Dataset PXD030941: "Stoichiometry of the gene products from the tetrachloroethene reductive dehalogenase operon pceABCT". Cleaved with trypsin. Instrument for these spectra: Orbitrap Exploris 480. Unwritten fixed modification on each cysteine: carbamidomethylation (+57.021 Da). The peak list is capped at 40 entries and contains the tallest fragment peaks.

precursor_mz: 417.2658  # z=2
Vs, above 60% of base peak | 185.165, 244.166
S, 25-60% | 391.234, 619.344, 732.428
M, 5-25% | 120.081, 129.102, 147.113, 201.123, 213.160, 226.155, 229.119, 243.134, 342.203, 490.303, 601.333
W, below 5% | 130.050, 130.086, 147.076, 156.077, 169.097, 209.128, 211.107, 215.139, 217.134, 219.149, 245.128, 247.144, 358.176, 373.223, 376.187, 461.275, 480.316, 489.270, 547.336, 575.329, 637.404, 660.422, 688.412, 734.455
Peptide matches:
- VPAVVLVH (prob. 0.50)
Peak assignments:
156.077,y_1
637.404,y_6
734.455,y_7